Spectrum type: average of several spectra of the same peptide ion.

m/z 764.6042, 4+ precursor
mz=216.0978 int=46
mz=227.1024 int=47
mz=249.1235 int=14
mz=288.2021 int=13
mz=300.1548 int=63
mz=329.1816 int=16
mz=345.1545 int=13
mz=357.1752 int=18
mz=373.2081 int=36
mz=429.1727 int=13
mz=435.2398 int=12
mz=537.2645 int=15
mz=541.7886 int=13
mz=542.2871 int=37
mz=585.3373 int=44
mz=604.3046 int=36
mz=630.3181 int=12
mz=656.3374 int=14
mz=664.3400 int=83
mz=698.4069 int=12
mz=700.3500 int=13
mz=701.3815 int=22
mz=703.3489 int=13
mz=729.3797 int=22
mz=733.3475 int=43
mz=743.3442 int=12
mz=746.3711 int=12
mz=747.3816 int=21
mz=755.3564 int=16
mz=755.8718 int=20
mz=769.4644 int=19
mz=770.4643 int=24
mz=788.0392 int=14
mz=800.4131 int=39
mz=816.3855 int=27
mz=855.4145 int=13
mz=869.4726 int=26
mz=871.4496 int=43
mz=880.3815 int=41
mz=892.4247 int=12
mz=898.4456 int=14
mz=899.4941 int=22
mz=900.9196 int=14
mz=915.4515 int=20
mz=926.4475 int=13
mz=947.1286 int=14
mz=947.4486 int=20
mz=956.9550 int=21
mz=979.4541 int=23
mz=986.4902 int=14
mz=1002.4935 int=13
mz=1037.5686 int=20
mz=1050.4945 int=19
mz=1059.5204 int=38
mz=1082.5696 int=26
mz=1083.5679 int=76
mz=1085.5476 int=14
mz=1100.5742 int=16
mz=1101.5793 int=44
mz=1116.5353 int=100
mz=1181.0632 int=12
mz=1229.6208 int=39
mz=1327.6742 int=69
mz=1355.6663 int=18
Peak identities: 604.3046 y6; 733.3475 y7; 880.3815 y8; 979.4541 y9; 1050.4945 y10; 900.9196 y17²⁺; 788.0392 y22³⁺; 855.4145 y24³⁺; 947.4486 y26³⁺; 216.0978 b2; 816.3855 y8-CH4SO; 915.4515 y9-CH4SO; 986.4902 y10-CH4SO; 345.1545 b3-H2O
Possible peptides:
* NTFETTPDHVLSAYKDN[Deamidated]AAVM[Oxidation]EGSEVGR [75%]
* N[Deamidated]TFETTPDHVLSAYKDNAAVM[Oxidation]EGSEVGR [10%]
The site of the modification is ambiguous.
Source protein: Phosphoribosylformylglycinamidine synthase (purL, P15254)
Protein positions: 243-270

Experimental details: Sampled organism(s): Escherichia coli. The peptide ions were fragmented by HCD.